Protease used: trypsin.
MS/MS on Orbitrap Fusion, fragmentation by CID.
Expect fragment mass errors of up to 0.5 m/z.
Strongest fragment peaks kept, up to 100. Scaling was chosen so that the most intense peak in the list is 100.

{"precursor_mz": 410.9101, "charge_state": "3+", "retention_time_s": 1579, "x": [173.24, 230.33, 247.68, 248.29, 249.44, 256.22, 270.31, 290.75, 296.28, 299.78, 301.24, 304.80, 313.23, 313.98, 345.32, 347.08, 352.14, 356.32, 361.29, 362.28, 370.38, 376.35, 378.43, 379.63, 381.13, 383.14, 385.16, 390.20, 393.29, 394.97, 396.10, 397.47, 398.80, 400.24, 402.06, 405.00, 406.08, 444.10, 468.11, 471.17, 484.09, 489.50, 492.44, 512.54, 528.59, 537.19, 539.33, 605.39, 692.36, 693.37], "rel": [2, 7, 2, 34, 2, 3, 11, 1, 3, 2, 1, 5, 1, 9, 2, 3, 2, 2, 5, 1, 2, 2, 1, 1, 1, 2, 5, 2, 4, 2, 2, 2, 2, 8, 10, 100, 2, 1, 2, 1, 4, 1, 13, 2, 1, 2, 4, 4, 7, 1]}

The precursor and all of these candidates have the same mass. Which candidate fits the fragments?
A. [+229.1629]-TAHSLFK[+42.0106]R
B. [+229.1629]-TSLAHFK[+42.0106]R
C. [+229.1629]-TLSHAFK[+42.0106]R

[+229.1629]-TAHSLFK[+42.0106]R, option A. The number of matched b and y ions is 13 for A, 6 for B and 6 for C.

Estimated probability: 95%
Assigned peaks: 270.31 is b3 2+, 313.98 is b4 2+, 345.32 is y2, 370.38 is b5 2+, 402.06 is b2, 405.00 is precursor-H2O 3+, 492.44 is y3, 539.33 is b3, 605.39 is y4, 692.36 is y5, 693.37 is y5 iso1